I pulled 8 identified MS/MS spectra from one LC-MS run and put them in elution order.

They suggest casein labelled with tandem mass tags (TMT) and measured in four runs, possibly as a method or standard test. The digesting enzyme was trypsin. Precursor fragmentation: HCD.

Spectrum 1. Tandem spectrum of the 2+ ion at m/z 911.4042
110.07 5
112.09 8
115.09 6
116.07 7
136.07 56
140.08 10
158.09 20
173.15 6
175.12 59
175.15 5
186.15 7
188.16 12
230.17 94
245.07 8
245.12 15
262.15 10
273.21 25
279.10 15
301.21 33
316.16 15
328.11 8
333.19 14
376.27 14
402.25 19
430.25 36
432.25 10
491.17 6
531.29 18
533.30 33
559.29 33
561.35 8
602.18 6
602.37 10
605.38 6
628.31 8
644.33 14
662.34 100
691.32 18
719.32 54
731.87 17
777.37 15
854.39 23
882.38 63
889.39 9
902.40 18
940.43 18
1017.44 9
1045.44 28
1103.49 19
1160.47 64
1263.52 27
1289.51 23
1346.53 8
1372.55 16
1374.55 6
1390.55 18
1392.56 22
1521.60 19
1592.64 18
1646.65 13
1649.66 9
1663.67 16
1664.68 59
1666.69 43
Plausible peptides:
  [+229.1629]-AEEC[+57.0215]YYDETVASR, probability 0.99
Calculated monoisotopic mass: 1820.8090 Da
Annotation:
110.07 5 unknown
112.09 8 R-17 immonium
115.09 6 unknown
116.07 7 unknown
136.07 56 Y immonium
140.08 10 unknown
158.09 20 y1-17
173.15 6 unknown
175.12 59 y1
175.15 5 unknown
186.15 7 unknown
188.16 12 unknown
230.17 94 cleaved tag
245.07 8 int(DE)
245.12 15 y2-17
262.15 10 y2
273.21 25 a1
279.10 15 int(YD)
301.21 33 b1
316.16 15 y3-17
328.11 8 unknown
333.19 14 y3
376.27 14 unknown
402.25 19 a2
430.25 36 b2
432.25 10 y4
491.17 6 unknown
531.29 18 a3
533.30 33 y5
559.29 33 b3
561.35 8 unknown
602.18 6 int(C[+57.0215]YYD)
602.37 10 unknown
605.38 6 unknown
628.31 8 unknown
644.33 14 y6-18
662.34 100 y6
691.32 18 a4
719.32 54 b4
731.87 17 unknown
777.37 15 y7
854.39 23 a5
882.38 63 b5
889.39 9 unknown
902.40 18 parent-18^2
940.43 18 y8
1017.44 9 a6
1045.44 28 b6
1103.49 19 y9
1160.47 64 b7
1263.52 27 y10
1289.51 23 b8
1346.53 8 unknown
1372.55 16 b9-18
1374.55 6 y11-18
1390.55 18 b9
1392.56 22 y11
1521.60 19 y12
1592.64 18 unknown
1646.65 13 unknown
1649.66 9 unknown
1663.67 16 unknown
1664.68 59 unknown
1666.69 43 unknown

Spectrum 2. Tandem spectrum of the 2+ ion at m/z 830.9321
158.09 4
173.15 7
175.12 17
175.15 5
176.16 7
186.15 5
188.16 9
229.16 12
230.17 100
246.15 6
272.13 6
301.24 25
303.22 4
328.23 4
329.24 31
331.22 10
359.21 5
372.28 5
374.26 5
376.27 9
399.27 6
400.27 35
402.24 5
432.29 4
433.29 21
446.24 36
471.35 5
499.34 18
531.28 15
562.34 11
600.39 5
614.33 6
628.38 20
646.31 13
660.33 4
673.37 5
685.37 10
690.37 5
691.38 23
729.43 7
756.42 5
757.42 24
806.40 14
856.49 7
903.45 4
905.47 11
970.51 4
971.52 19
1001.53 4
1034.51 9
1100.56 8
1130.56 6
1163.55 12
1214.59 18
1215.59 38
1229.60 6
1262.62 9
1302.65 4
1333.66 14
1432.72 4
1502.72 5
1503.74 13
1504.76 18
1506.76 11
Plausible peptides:
  [+229.1629]-EATEAATVAAAAEAR, probability 0.90
Calculated monoisotopic mass: 1659.8631 Da
Annotation:
158.09 4 y1-17
173.15 7 unknown
175.12 17 y1
175.15 5 unknown
176.16 7 unknown
186.15 5 unknown
188.16 9 unknown
229.16 12 unknown
230.17 100 cleaved tag
246.15 6 y2
272.13 6 unknown
301.24 25 unknown
303.22 4 unknown
328.23 4 unknown
329.24 31 unknown
331.22 10 a1
359.21 5 b1
372.28 5 unknown
374.26 5 unknown
376.27 9 unknown
399.27 6 unknown
400.27 35 unknown
402.24 5 unknown
432.29 4 unknown
433.29 21 unknown
446.24 36 unknown
471.35 5 unknown
499.34 18 unknown
531.28 15 unknown
562.34 11 unknown
600.39 5 unknown
614.33 6 unknown
628.38 20 unknown
646.31 13 unknown
660.33 4 b4
673.37 5 unknown
685.37 10 unknown
690.37 5 unknown
691.38 23 unknown
729.43 7 unknown
756.42 5 unknown
757.42 24 unknown
806.40 14 unknown
856.49 7 unknown
903.45 4 b7
905.47 11 unknown
970.51 4 unknown
971.52 19 unknown
1001.53 4 y11
1034.51 9 unknown
1100.56 8 unknown
1130.56 6 unknown
1163.55 12 unknown
1214.59 18 y13-17
1215.59 38 unknown
1229.60 6 unknown
1262.62 9 unknown
1302.65 4 y14
1333.66 14 unknown
1432.72 4 unknown
1502.72 5 unknown
1503.74 13 unknown
1504.76 18 unknown
1506.76 11 unknown
Likely also present: [+229.1629]-VAVEEVDEEGK[+229.1629] (2+, m/z 831.45): y1 376.27, b2 400.27, y2 433.29, b3 499.34, y3 562.34, b4 628.38, y4 691.38, b5 757.42, y5 806.40, b6 856.49, y6 905.47, b7 971.52, y7 1034.51, b8 1100.56, y8 1163.55, b9 1229.60, y9 1262.62, y10 1333.66

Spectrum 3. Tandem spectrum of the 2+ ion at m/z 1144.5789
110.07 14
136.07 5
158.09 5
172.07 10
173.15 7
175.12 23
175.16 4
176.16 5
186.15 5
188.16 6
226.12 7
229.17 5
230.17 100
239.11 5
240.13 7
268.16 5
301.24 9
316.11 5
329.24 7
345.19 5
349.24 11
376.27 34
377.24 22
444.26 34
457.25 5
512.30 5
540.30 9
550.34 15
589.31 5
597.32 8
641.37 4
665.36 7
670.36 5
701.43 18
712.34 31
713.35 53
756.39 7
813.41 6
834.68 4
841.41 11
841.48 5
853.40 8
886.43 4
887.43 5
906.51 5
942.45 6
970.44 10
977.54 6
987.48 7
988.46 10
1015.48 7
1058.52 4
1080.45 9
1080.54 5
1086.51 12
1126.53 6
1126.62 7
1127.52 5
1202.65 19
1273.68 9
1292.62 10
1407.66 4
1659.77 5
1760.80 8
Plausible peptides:
  [+229.1629]-VDPESEEAPQALQDSSK[+229.1629], probability 0.99
Calculated monoisotopic mass: 2287.1585 Da
Annotation:
110.07 14 unknown
136.07 5 unknown
158.09 5 unknown
172.07 10 unknown
173.15 7 unknown
175.12 23 unknown
175.16 4 unknown
176.16 5 unknown
186.15 5 unknown
188.16 6 unknown
226.12 7 unknown
229.17 5 unknown
230.17 100 cleaved tag
239.11 5 unknown
240.13 7 unknown
268.16 5 unknown
301.24 9 a1
316.11 5 unknown
329.24 7 b1
345.19 5 unknown
349.24 11 unknown
376.27 34 y1
377.24 22 unknown
444.26 34 b2
457.25 5 unknown
512.30 5 unknown
540.30 9 unknown
550.34 15 y3
589.31 5 unknown
597.32 8 unknown
641.37 4 unknown
665.36 7 y4
670.36 5 b4
701.43 18 unknown
712.34 31 unknown
713.35 53 unknown
756.39 7 unknown
813.41 6 unknown
834.68 4 unknown
841.41 11 unknown
841.48 5 unknown
853.40 8 unknown
886.43 4 b6
887.43 5 b6 M+1
906.51 5 y6
942.45 6 unknown
970.44 10 unknown
977.54 6 y7
987.48 7 a7
988.46 10 unknown
1015.48 7 b7
1058.52 4 a8
1080.45 9 unknown
1080.54 5 unknown
1086.51 12 b8
1126.53 6 unknown
1126.62 7 unknown
1127.52 5 unknown
1202.65 19 y9
1273.68 9 y10
1292.62 10 unknown
1407.66 4 unknown
1659.77 5 unknown
1760.80 8 unknown

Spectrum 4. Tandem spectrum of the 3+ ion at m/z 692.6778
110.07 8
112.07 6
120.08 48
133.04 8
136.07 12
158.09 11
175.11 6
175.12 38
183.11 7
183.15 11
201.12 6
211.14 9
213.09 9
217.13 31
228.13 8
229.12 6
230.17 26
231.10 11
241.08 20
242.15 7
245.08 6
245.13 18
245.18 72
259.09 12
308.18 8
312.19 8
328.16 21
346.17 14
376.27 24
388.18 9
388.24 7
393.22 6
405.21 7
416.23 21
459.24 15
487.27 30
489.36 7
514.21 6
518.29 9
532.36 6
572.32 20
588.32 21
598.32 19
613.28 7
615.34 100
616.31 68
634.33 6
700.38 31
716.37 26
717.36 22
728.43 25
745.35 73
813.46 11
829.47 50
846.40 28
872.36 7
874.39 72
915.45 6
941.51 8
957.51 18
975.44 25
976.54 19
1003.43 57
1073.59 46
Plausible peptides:
  [+229.1629]-GEAEEEEPFTLPLTER, probability 0.99
Calculated monoisotopic mass: 2075.0262 Da
Annotation:
110.07 8 unknown
112.07 6 unknown
120.08 48 F immonium
133.04 8 unknown
136.07 12 unknown
158.09 11 y1-17
175.11 6 unknown
175.12 38 y1
183.11 7 unknown
183.15 11 int(LP-28)
201.12 6 unknown
211.14 9 int(LP)
213.09 9 int(TE-18)
217.13 31 int(PF-28)
228.13 8 unknown
229.12 6 unknown
230.17 26 cleaved tag
231.10 11 int(TE)
241.08 20 int(EE-18)
242.15 7 unknown
245.08 6 unknown
245.13 18 int(PF)
245.18 72 unknown
259.09 12 int(EE)
308.18 8 y5^2
312.19 8 int(TLP)
328.16 21 int(PFT-18)
346.17 14 int(PFT)
376.27 24 unknown
388.18 9 y3-17
388.24 7 a2
393.22 6 unknown
405.21 7 y3
416.23 21 b2
459.24 15 unknown
487.27 30 b3
489.36 7 unknown
514.21 6 unknown
518.29 9 y4
532.36 6 unknown
572.32 20 unknown
588.32 21 a4
598.32 19 y5-17
613.28 7 unknown
615.34 100 y5
616.31 68 b4
634.33 6 unknown
700.38 31 unknown
716.37 26 unknown
717.36 22 a5
728.43 25 y6
745.35 73 b5
813.46 11 unknown
829.47 50 y7
846.40 28 a6
872.36 7 unknown
874.39 72 b6
915.45 6 unknown
941.51 8 unknown
957.51 18 unknown
975.44 25 a7
976.54 19 y8
1003.43 57 b7
1073.59 46 y9

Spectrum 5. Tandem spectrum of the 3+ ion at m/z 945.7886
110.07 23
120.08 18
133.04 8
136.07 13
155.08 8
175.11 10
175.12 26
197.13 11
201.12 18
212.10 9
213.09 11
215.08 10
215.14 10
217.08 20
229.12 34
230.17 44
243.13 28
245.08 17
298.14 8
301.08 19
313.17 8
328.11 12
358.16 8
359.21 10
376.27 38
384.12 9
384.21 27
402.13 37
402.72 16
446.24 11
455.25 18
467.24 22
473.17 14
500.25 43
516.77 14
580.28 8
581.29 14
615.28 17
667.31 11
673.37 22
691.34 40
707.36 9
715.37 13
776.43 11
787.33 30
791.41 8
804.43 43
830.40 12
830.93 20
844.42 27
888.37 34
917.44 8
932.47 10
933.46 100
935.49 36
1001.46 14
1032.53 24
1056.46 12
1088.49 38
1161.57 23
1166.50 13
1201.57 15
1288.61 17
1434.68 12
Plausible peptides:
  [+229.1629]-ETSSGIEVEASDLSLSLTGDDGGPNR, probability 0.99
Calculated monoisotopic mass: 2834.3620 Da
Annotation:
110.07 23 unknown
120.08 18 unknown
133.04 8 unknown
136.07 13 unknown
155.08 8 unknown
175.11 10 unknown
175.12 26 y1
197.13 11 unknown
201.12 18 unknown
212.10 9 int(GGP)
213.09 11 unknown
215.08 10 unknown
215.14 10 unknown
217.08 20 unknown
229.12 34 unknown
230.17 44 cleaved tag
243.13 28 unknown
245.08 17 unknown
298.14 8 unknown
301.08 19 unknown
313.17 8 unknown
328.11 12 unknown
358.16 8 int(EVE)
359.21 10 b1
376.27 38 unknown
384.12 9 unknown
384.21 27 unknown
402.13 37 unknown
402.72 16 unknown
446.24 11 unknown
455.25 18 unknown
467.24 22 unknown
473.17 14 unknown
500.25 43 y5
516.77 14 unknown
580.28 8 unknown
581.29 14 unknown
615.28 17 y6
667.31 11 unknown
673.37 22 unknown
691.34 40 b5
707.36 9 unknown
715.37 13 unknown
776.43 11 a6
787.33 30 y8
791.41 8 unknown
804.43 43 b6
830.40 12 unknown
830.93 20 unknown
844.42 27 unknown
888.37 34 y9
917.44 8 unknown
932.47 10 unknown
933.46 100 b7
935.49 36 unknown
1001.46 14 y10
1032.53 24 b8
1056.46 12 unknown
1088.49 38 y11
1161.57 23 b9
1166.50 13 unknown
1201.57 15 y12
1288.61 17 y13
1434.68 12 b12

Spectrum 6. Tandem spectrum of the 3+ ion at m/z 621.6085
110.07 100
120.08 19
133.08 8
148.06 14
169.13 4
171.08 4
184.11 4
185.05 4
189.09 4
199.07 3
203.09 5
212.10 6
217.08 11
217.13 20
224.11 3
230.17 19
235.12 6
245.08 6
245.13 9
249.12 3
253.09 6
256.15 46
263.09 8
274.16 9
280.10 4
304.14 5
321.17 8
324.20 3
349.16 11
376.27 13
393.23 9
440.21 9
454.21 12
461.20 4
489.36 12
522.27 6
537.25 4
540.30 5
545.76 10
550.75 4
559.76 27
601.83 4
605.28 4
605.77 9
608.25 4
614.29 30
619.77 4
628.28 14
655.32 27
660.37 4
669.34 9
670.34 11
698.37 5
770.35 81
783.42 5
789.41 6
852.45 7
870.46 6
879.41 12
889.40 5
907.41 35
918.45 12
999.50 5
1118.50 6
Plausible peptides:
  [+229.1629]-YFDDHPNHPFTDE, probability 0.99
Calculated monoisotopic mass: 1861.8110 Da
Annotation:
110.07 100 H immonium
120.08 19 F immonium
133.08 8 unknown
148.06 14 y1
169.13 4 unknown
171.08 4 unknown
184.11 4 int(PN-28)
185.05 4 unknown
189.09 4 int(TD-28)
199.07 3 int(TD-18)
203.09 5 unknown
212.10 6 int(PN)
217.08 11 int(TD)
217.13 20 int(PF-28)
224.11 3 unknown
230.17 19 cleaved tag
235.12 6 int(HP)
245.08 6 y2-18
245.13 9 int(PF)
249.12 3 int(FT)
253.09 6 int(DH)
256.15 46 unknown
263.09 8 y2
274.16 9 unknown
280.10 4 unknown
304.14 5 unknown
321.17 8 unknown
324.20 3 unknown
349.16 11 int(HPN)
376.27 13 unknown
393.23 9 b1
440.21 9 unknown
454.21 12 b5^2
461.20 4 int(PFTD)
489.36 12 unknown
522.27 6 unknown
537.25 4 unknown
540.30 5 b2
545.76 10 unknown
550.75 4 b7-18^2
559.76 27 b7^2
601.83 4 unknown
605.28 4 unknown
605.77 9 unknown
608.25 4 y5
614.29 30 unknown
619.77 4 b8-17^2
628.28 14 b8^2
655.32 27 b3
660.37 4 unknown
669.34 9 unknown
670.34 11 unknown
698.37 5 unknown
770.35 81 b4
783.42 5 unknown
789.41 6 unknown
852.45 7 unknown
870.46 6 unknown
879.41 12 a5
889.40 5 b5-18
907.41 35 b5
918.45 12 unknown
999.50 5 unknown
1118.50 6 b7

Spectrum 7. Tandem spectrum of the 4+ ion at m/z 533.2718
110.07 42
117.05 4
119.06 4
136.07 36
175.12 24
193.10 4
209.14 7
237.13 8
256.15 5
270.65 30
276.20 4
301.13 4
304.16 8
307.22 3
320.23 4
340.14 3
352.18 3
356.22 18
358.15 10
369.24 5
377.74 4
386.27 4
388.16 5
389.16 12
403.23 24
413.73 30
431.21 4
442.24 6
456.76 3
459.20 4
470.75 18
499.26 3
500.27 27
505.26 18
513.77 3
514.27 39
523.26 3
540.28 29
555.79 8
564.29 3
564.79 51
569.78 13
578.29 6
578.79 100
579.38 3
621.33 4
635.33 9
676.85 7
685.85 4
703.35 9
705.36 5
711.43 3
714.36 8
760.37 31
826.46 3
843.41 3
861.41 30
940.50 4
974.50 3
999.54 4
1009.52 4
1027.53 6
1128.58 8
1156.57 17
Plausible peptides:
  [+229.1629]-RPIDDGGSEITGYHVER, probability 0.99
Calculated monoisotopic mass: 2129.0704 Da
Annotation:
110.07 42 H immonium
117.05 4 unknown
119.06 4 unknown
136.07 36 Y immonium
175.12 24 y1
193.10 4 unknown
209.14 7 int(HV-28)
237.13 8 int(HV)
256.15 5 unknown
270.65 30 y4^2
276.20 4 unknown
301.13 4 int(YH)
304.16 8 y2
307.22 3 unknown
320.23 4 unknown
340.14 3 unknown
352.18 3 y5^2
356.22 18 b4^2
358.15 10 int(GYH)
369.24 5 unknown
377.74 4 unknown
386.27 4 b1
388.16 5 unknown
389.16 12 unknown
403.23 24 y3
413.73 30 b5^2
431.21 4 y7^2
442.24 6 b6^2
456.76 3 unknown
459.20 4 int(TGYH)
470.75 18 b7^2
499.26 3 unknown
500.27 27 unknown
505.26 18 b8-18^2
513.77 3 unknown
514.27 39 b8^2
523.26 3 y4-17
540.28 29 y4
555.79 8 unknown
564.29 3 unknown
564.79 51 unknown
569.78 13 b9-18^2
578.29 6 unknown
578.79 100 b9^2
579.38 3 b3-17
621.33 4 unknown
635.33 9 b10^2
676.85 7 b11-18^2
685.85 4 b11^2
703.35 9 y5
705.36 5 b12-18^2
711.43 3 b4
714.36 8 b12^2
760.37 31 y6
826.46 3 b5
843.41 3 y7-18
861.41 30 y7
940.50 4 b7
974.50 3 y8
999.54 4 a8
1009.52 4 b8-18
1027.53 6 b8
1128.58 8 a9
1156.57 17 b9

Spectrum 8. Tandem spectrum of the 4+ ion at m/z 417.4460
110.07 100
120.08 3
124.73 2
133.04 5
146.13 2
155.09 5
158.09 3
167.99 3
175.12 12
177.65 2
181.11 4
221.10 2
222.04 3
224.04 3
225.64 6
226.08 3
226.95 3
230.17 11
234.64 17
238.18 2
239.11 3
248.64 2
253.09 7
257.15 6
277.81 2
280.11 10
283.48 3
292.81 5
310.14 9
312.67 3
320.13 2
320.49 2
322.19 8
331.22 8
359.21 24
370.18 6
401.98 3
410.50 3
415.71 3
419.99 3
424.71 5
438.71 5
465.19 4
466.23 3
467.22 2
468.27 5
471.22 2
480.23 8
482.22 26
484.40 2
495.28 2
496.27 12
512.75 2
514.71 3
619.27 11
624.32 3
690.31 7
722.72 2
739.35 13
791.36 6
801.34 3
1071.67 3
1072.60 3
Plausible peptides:
  [+229.1629]-EHQDHTAHC[+57.0215]FR, probability 0.99
Calculated monoisotopic mass: 1665.7633 Da
Annotation:
110.07 100 H immonium
120.08 3 F immonium
124.73 2 unknown
133.04 5 C(cam) immonium
146.13 2 unknown
155.09 5 unknown
158.09 3 y1-17
167.99 3 unknown
175.12 12 y1
177.65 2 unknown
181.11 4 unknown
221.10 2 int(HT-18)
222.04 3 unknown
224.04 3 unknown
225.64 6 unknown
226.08 3 unknown
226.95 3 unknown
230.17 11 cleaved tag
234.64 17 unknown
238.18 2 unknown
239.11 3 int(HT)
248.64 2 b2^2
253.09 7 int(DH)
257.15 6 unknown
277.81 2 unknown
280.11 10 unknown
283.48 3 unknown
292.81 5 b5^3
310.14 9 y4^2
312.67 3 b3^2
320.13 2 unknown
320.49 2 unknown
322.19 8 y2
331.22 8 a1
359.21 24 b1
370.18 6 b4^2
401.98 3 unknown
410.50 3 unknown
415.71 3 unknown
419.99 3 unknown
424.71 5 unknown
438.71 5 b5^2
465.19 4 y3-17
466.23 3 unknown
467.22 2 unknown
468.27 5 a2
471.22 2 unknown
480.23 8 b6-18^2
482.22 26 y3
484.40 2 unknown
495.28 2 unknown
496.27 12 b2
512.75 2 unknown
514.71 3 unknown
619.27 11 y4
624.32 3 b3
690.31 7 y5
722.72 2 unknown
739.35 13 b4
791.36 6 y6
801.34 3 unknown
1071.67 3 unknown
1072.60 3 unknown